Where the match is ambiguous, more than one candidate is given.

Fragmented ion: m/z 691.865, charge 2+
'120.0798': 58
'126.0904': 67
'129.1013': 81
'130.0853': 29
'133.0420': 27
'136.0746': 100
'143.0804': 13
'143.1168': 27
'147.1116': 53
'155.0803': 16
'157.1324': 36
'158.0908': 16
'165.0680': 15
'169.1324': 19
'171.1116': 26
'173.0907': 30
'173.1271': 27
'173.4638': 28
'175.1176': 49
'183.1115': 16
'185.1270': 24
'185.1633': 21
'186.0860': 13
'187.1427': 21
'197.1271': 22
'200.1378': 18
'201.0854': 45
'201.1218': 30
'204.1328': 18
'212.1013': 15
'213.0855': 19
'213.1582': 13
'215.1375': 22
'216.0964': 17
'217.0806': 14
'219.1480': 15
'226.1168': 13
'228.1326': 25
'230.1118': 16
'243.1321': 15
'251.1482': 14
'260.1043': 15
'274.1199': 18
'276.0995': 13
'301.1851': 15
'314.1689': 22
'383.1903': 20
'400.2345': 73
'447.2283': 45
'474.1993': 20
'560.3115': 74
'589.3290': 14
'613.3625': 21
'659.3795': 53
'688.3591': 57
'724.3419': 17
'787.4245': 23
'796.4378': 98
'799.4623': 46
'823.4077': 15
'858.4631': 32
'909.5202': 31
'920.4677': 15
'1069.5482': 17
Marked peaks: 133.0420 imm. C(cam), 158.0908 y1-NH3, 173.0907 a2, 175.1176 y1, 201.0854 b2, 216.0964 int(GGT), 228.1326 int(LGG), 314.1689 b3, 447.2283 y5, 474.1993 b4, 560.3115 y6, 659.3795 y7, 724.3419 b6, 796.4378 y8, 823.4077 b7, 909.5202 y9, 1069.5482 y10
Peptide call: EALC[Carbamidomethyl]IHVLGGTGR, 99%
Elemental formula: C58H99N19O18S
Matched intensity: 32%
Backbone bonds with an ion: 8 of 12
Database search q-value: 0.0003
Precursor neutral mass: 1381.715 Da

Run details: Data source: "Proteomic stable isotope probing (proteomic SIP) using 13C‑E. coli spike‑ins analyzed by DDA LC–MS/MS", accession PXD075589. Fecal and culture pellets lysed in SDS/DTT with sonication, TCA/acetone precipitation, urea resolubilisation, iodoacetamide alkylation, FASP trypsin digestion, desalting; spike-in mixes analysed by nanoLC-MS/MS (XSelect CSH C18) on Orbitrap Fusion in DDA mode. Recorded for this sample: organism: mouse gut microbiome with Escherichia coli spike-in; material: feces peptides spiked with E. coli peptides; treatment: 13C-labeled E. coli peptide spike-in; dose: 50 atom% 13C. Digestion was done with trypsin. Tandem mass spectra were obtained on Orbitrap Fusion by means of HCD fragmentation.